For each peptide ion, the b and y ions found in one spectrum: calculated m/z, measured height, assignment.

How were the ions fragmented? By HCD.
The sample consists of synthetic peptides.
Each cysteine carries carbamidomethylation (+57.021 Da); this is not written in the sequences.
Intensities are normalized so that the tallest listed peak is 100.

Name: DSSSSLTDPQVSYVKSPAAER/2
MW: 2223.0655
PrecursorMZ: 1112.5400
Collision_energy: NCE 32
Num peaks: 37
175.119 13 y1
203.066 3 b2
290.098 4 b3
304.162 3 y2
375.199 5 y3
377.130 3 b4
446.236 1 y4
464.162 6 b5
543.289 37 y5
577.246 8 b6
603.828 3 y11²⁺
630.321 46 y6
667.857 2 y12²⁺
678.294 6 b7
716.383 90 y13²⁺
758.416 34 y7
773.897 7 y14²⁺
793.321 12 b8
824.420 8 y15²⁺
857.484 20 y8
880.963 5 y16²⁺
924.479 4 y17²⁺
967.995 2 y18²⁺
1011.511 3 y19²⁺
1018.432 5 b10
1020.547 17 y9
1055.027 7 y20²⁺
1107.579 53 y10
1117.501 6 b11
1206.648 19 y11
1334.706 6 y12
1367.596 1 b13
1431.759 100 y13
1546.786 16 y14
1647.834 14 y15
1681.792 2 b16
1760.918 3 y16

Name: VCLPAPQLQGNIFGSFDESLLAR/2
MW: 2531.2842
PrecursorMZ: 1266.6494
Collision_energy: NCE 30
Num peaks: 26
175.119 13 y1
246.156 16 y2
260.106 70 b2
359.240 15 y3
373.190 32 b3
470.243 12 b4
472.324 5 y4
541.280 20 b5
559.356 19 y5
638.333 5 b6
688.399 30 y6
766.392 5 b7
803.426 6 y7
879.476 3 b8
950.494 14 y8
996.513 100 y18²⁺
1037.526 15 y9
1080.558 62 y20²⁺
1094.548 63 y10
1137.100 13 y21²⁺
1241.616 66 y11
1354.700 17 y12
1468.743 9 y13
1525.765 48 y14
1653.823 17 y15
1766.907 4 y16

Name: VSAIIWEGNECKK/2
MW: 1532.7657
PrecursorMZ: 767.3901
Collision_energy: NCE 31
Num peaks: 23
147.113 8 y1
187.108 7 b2
258.145 47 b3
275.208 4 y2
371.229 47 b4
435.238 13 y3
484.313 10 b5
525.737 12 y8²⁺
564.281 5 y4
582.279 16 y9²⁺
638.821 9 y10²⁺
670.392 3 b6
674.340 11 y11²⁺
678.324 5 y5
717.856 12 y12²⁺
735.345 41 y6
799.435 2 b7
864.388 37 y7
1050.467 100 y8
1099.542 1 b10
1163.551 62 y9
1276.635 7 y10
1347.673 4 y11

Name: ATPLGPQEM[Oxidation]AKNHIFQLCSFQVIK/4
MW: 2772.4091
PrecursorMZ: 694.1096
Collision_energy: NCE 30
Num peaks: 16
147.113 28 y1
173.092 39 b2
260.197 18 y2
359.265 6 y3
634.392 5 y5
635.337 17 y10²⁺
721.424 31 y6
778.729 33 y19³⁺
797.736 98 y20³⁺
835.431 26 y21³⁺
867.782 100 y22³⁺
881.455 64 y7
994.539 41 y8
1122.598 31 y9
1196.101 6 y20²⁺
1269.666 46 y10

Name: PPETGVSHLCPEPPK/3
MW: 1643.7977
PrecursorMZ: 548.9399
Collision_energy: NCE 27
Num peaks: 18
147.113 24 y1
171.113 5 y3²⁺
244.166 25 y2
324.155 9 b3
341.218 78 y3
403.196 44 b8²⁺
459.738 22 b9²⁺
532.763 13 y9²⁺
539.753 72 b10²⁺
567.314 32 y5
652.801 100 b12²⁺
661.332 20 y12²⁺
668.325 14 b7
701.327 31 b13²⁺
725.853 20 y13²⁺
727.344 29 y6
774.380 72 y14²⁺
840.428 17 y7

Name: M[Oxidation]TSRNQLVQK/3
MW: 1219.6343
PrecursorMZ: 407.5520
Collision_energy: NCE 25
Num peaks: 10
147.113 28 y1
187.624 5 y3²⁺
249.090 4 b2
275.171 17 y2
367.666 6 b6²⁺
374.240 53 y3
486.783 100 y8²⁺
487.324 18 y4
537.307 37 y9²⁺
734.325 6 b6

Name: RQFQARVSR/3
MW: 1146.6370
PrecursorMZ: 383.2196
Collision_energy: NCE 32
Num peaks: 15
175.119 53 y1
259.164 4 y4²⁺
262.151 45 y2
280.651 3 b4²⁺
285.167 53 b2
294.682 9 y5²⁺
358.712 7 y6²⁺
361.219 68 y3
394.220 17 b6²⁺
432.235 100 b3
432.246 100 y7²⁺
487.270 24 b8²⁺
496.275 100 y8²⁺
560.294 30 b4
631.331 19 b5

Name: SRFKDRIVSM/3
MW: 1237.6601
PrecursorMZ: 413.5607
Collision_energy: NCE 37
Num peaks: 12
150.058 64 y1
237.090 16 y2
244.140 15 b2
317.669 2 b5²⁺
391.209 4 b3
395.720 100 b6²⁺
452.262 22 b7²⁺
501.796 12 b8²⁺
519.304 6 b4
545.312 6 b9²⁺
634.331 23 b5
720.371 3 y6

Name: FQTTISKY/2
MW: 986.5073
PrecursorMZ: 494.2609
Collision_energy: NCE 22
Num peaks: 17
182.081 11 y1
276.134 63 b2
306.174 1 y5²⁺
310.176 6 y2
356.697 1 y6²⁺
377.182 8 b3
397.208 12 y3
403.724 3 b7²⁺
420.727 5 y7²⁺
478.230 2 b4
510.292 7 y4
591.314 4 b5
611.340 17 y5
678.346 3 b6
712.388 100 y6
806.441 5 b7
840.446 6 y7

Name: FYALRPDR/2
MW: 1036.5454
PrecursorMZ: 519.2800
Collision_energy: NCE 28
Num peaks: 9
175.119 100 y1
311.139 35 b2
364.214 12 y6²⁺
382.176 17 b3
387.199 27 y3
445.746 16 y7²⁺
651.361 13 b5
727.421 4 y6
863.441 100 b7

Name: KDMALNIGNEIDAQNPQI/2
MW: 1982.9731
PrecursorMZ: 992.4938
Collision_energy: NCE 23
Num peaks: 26
244.129 1 b2
260.160 3 y2
357.213 100 y3
375.170 2 b3
446.207 3 b4
471.256 19 y4
559.291 9 b5
599.315 5 y5
673.334 5 b6
757.369 3 b14²⁺
785.379 7 y7
786.418 19 b7
814.391 7 b15²⁺
843.439 2 b8
862.917 4 b16²⁺
898.463 3 y8
926.947 12 b17²⁺
957.482 3 b9
1086.525 4 b10
1198.570 6 y11
1199.609 10 b11
1314.636 3 b12
1385.673 4 b13
1425.697 2 y13
1513.732 5 b14
1627.774 6 b15

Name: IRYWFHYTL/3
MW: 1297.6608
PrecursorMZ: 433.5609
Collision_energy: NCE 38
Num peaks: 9
132.102 26 y1
233.150 4 y2
270.192 24 b2
310.171 1 b4²⁺
433.256 10 b3
452.235 9 b6²⁺
619.335 26 b4
766.404 100 b5
903.462 23 b6

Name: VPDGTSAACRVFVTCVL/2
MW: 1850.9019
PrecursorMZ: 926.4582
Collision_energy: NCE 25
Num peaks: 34
197.128 11 b2
231.170 13 y2
312.155 12 b3
369.177 3 b4
391.201 32 y3
470.225 13 b5
492.249 39 y4
508.235 6 b10²⁺
557.257 7 b6
557.769 5 b11²⁺
591.317 9 y5
628.294 11 b7
631.303 30 b12²⁺
680.838 28 b13²⁺
699.331 9 b8
731.361 24 b14²⁺
811.377 100 b15²⁺
837.454 3 y7
860.911 71 b16²⁺
876.924 58 y16²⁺
993.555 7 y8
1015.463 14 b10
1114.531 22 b11
1153.586 18 y9
1224.623 31 y10
1261.599 51 b12
1295.660 17 y11
1360.668 79 b13
1382.692 26 y12
1461.715 35 b14
1483.740 5 y13
1540.761 13 y14
1621.746 8 b15
1655.788 16 y15

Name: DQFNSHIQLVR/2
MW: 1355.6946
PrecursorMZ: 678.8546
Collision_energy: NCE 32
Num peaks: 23
175.119 40 y1
244.093 100 b2
274.187 16 y2
383.240 12 y6²⁺
387.271 20 y3
391.161 12 b3
426.756 8 y7²⁺
483.778 14 y8²⁺
505.204 3 b4
515.330 47 y4
557.312 35 y9²⁺
592.236 4 b5
621.341 11 y10²⁺
628.414 45 y5
729.295 11 b6
765.473 36 y6
842.379 8 b7
852.505 39 y7
966.548 45 y8
970.438 6 b8
1083.522 4 b9
1113.616 33 y9
1182.590 2 b10